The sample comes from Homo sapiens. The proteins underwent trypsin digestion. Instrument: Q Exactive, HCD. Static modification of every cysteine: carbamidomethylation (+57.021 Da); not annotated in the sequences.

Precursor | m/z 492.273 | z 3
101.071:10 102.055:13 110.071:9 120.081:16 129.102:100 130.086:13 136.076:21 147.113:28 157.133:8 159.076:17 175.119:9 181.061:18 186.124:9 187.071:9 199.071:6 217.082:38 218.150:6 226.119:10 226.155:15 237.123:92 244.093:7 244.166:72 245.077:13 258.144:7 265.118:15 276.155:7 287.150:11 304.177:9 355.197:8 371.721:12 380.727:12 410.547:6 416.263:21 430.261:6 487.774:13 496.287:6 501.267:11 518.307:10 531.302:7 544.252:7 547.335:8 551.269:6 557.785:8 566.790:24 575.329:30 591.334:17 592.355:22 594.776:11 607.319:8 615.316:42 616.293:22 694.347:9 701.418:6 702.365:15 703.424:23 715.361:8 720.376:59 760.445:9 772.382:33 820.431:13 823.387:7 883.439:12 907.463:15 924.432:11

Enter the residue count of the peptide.
13 amino acid residues.

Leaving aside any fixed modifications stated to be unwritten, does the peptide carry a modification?
No modification to report.

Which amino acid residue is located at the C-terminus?
Lysine, i.e. K.

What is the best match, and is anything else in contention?
FRLTGKGVDQEPK
Reliability: 99%

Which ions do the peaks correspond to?
101.071 Q immonium; 102.055 E immonium; 120.081 F immonium; 129.102 y1-H2O; 130.086 y1-NH3; 147.113 y1; 226.155 y2-H2O; 244.166 y2; 287.150 b2-NH3; 304.177 b2; 355.197 y3-H2O; 371.721 b7-H2O 2+; 380.727 b7 2+; 430.261 b8 2+; 487.774 b9 2+; 501.267 y4; 518.307 b4; 547.335 a5; 575.329 b5; 607.319 b11-H2O 2+; 616.293 y5; 703.424 b6; 715.361 y6; 760.445 b7; 772.382 y7

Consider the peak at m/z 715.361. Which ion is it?
m/z 715.361, ion y6, the last 6 residues (VDQEPK), charge 1+.

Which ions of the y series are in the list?
y1, y2, y4, y5, y6 and y7.